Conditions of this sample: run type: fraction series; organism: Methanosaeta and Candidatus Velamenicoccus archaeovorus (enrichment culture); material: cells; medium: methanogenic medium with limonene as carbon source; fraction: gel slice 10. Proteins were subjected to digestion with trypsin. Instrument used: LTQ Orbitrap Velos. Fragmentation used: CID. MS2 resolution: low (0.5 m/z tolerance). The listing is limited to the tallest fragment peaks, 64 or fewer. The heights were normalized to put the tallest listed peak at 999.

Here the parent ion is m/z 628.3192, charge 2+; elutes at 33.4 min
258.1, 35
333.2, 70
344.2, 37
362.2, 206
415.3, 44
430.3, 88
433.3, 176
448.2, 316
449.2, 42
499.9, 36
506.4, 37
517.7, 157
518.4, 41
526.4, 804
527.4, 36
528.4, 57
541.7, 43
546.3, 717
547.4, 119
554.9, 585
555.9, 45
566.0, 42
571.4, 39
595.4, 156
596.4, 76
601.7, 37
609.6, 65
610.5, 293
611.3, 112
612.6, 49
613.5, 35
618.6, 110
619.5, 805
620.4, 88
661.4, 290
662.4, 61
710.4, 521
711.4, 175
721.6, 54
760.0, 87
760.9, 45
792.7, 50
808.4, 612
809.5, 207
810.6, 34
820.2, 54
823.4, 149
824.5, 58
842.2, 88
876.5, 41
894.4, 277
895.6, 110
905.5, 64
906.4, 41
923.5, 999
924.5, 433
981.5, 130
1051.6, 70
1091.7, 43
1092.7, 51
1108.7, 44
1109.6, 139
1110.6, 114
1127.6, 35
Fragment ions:
m/z 258.1: y2-NH3
m/z 333.2: b3
m/z 344.2: y3-H2O
m/z 362.2: y3
m/z 415.3: y4-H2O
m/z 430.3: b4-H2O
m/z 433.3: y4
m/z 448.2: b4
m/z 449.2: b4 iso1
m/z 526.4: y9^2
m/z 546.3: y5
m/z 547.4: y5 iso1
m/z 554.9: y10^2
m/z 595.4: b5
m/z 596.4: b5 iso1
m/z 619.5: precursor-H2O^2
m/z 661.4: y6
m/z 662.4: y6 iso1
m/z 710.4: b6
m/z 711.4: b6 iso1
m/z 808.4: y7
m/z 809.5: y7 iso1
m/z 823.4: b7
m/z 824.5: b7 iso1
m/z 876.5: b8-H2O
m/z 894.4: b8
m/z 895.6: b8 iso1
m/z 905.5: y8-H2O
m/z 923.5: y8
m/z 924.5: y8 iso1
m/z 981.5: b9
m/z 1051.6: y9
m/z 1092.7: b10-NH3
m/z 1108.7: y10
m/z 1109.6: b10
m/z 1110.6: b10 iso1
Shortlist:
- FGKDFDLASQK (high)
Monoisotopic mass: 1254.6245 Da | Cleavages seen: 10 of 10 | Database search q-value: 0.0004 | Observed mass: 1254.624 Da | Order not shown by the fragments: none